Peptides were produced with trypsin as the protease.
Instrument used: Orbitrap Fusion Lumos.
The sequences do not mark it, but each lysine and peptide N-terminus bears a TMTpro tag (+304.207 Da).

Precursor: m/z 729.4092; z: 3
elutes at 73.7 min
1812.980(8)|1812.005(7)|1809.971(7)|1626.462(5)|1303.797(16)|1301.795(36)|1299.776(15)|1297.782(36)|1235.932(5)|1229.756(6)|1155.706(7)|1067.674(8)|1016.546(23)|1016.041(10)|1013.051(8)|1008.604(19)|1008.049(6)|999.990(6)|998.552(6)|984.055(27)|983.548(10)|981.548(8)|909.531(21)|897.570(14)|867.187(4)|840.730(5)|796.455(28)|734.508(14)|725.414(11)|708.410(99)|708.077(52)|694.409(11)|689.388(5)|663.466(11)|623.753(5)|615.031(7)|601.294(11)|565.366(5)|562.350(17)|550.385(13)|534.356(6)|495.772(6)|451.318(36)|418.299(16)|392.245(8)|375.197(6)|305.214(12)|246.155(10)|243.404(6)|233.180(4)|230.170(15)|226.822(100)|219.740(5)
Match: IFEAIM[+15.9949]AGKPEEAR
Confidence in the match: good
Alternatives: none in contention
Monoisotopic mass: 2185.2062 Da | Precursor error: -0.2 ppm | Backbone bonds with an ion: 6 of 13 | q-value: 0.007 | Observed mass: 2185.206 Da
Labelled peaks:
246.16 y2
375.20 y3
601.29 y5
418.30 b1
565.37 b2
694.41 b3
1812.01 b11
708.08 precursor-CH4SO^3
305.21 intact tag
708.41 precursor-CH4SO^3 13C
Probably mixed in: SGIYALVK/2 at m/z 729.96, with y1 451.32, y2 550.39, b3 562.35, b4 725.41, y4 734.51, b5 796.46, y5 897.57, b6 909.53, b7 1008.60, y7 1067.67